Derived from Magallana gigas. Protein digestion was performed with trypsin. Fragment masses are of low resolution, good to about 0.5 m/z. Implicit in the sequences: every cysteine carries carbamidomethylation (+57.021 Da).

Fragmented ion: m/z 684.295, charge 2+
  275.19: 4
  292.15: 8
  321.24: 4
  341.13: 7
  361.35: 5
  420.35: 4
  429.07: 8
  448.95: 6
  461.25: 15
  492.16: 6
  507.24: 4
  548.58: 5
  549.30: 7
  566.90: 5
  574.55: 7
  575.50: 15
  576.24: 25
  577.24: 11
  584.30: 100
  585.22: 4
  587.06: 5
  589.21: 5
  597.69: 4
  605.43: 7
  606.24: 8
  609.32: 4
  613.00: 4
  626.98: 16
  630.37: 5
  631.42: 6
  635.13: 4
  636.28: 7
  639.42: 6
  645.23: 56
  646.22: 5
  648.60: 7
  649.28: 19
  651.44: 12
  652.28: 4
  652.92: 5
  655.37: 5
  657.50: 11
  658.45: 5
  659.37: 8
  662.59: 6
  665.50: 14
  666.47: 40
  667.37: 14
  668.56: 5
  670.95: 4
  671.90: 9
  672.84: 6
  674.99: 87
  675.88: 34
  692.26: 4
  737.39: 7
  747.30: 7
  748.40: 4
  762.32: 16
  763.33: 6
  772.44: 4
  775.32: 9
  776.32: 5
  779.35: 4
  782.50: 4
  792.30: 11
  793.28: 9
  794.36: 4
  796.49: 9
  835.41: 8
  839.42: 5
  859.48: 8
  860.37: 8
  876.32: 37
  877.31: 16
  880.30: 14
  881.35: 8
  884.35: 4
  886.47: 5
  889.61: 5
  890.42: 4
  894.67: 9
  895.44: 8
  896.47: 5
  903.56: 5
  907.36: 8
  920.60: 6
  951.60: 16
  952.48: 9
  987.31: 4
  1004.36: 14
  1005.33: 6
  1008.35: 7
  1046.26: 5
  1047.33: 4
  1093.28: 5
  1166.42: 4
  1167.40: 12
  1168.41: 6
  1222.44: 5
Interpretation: AEYQNWDGEQK (99%)
Modifications: none | Elemental formula: C59H82N16O22 | Backbone bonds with an ion: 7 of 10 | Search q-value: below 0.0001 | Protein: Collectin-12 (CGI_10005327, K1QGQ3) | Residues whose order the peaks leave open: A1-E2, G8-E9, Q10-K11
Fragment ions:
- 275.19: y2
- 461.25: y4
- 492.16: b4
- 576.24: y5
- 577.24: y5 M+1
- 584.30: y9++
- 589.21: b5-NH3
- 606.24: b5
- 674.99: precursor-H2O++
- 762.32: y6
- 763.33: y6 M+1
- 775.32: b6-NH3
- 776.32: b6-NH3 M+1
- 792.30: b6
- 876.32: y7
- 877.31: y7 M+1
- 907.36: b7
- 1004.36: y8
- 1005.33: y8 M+1
- 1167.40: y9
- 1168.41: y9 M+1